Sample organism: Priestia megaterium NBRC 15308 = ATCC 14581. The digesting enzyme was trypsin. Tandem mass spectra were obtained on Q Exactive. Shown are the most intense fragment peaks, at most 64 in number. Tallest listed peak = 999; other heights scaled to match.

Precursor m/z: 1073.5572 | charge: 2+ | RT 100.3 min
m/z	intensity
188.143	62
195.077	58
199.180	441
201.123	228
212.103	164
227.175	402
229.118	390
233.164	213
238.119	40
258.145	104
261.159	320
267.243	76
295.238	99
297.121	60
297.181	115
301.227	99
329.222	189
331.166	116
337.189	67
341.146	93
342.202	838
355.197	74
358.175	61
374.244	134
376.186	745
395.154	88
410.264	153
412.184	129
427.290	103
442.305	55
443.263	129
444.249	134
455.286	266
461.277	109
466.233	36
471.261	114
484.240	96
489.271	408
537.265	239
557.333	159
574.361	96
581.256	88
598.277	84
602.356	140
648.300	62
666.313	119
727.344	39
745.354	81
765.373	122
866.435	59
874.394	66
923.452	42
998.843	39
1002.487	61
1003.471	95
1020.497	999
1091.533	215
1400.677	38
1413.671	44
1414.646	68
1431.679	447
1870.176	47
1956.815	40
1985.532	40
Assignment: ILIDLFPNEAPGTVENFEK [95%]
Formula: C99H152N22O31; Precursor error: +0.2 ppm; Intensity explained: 60%; Cleavages seen: 10 of 18; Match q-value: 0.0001; Protein match: Peptidyl-prolyl cis-trans isomerase (ppiB, A0A0B6AVH1); Taxon: Priestia megaterium; Neutral mass: 2145.100 Da; Order not fixed by the main ion series: I3-D4, L5-F6, P7-E9, N16-K19
Fragment matches: a2+ at 199.180, b2+ at 227.175, y2-H2O+ at 258.145, int PNE at 341.146, int LID at 342.202, int PGTV at 355.197, int DLF at 376.186, int PNEA at 412.184, a4+ at 427.290, b4+ at 455.286, int PGTVE at 484.240, int IDLF at 489.271, y4+ at 537.265, y5-H2O+ at 648.300, y5+ at 666.313, y6+ at 765.373, y7+ at 866.435, y8+ at 923.452, y9-H2O+ at 1002.487, y9-NH3+ at 1003.471, y9+ at 1020.497, y10+ at 1091.533, y13-H2O+ at 1413.671, y13-NH3+ at 1414.646, y13+ at 1431.679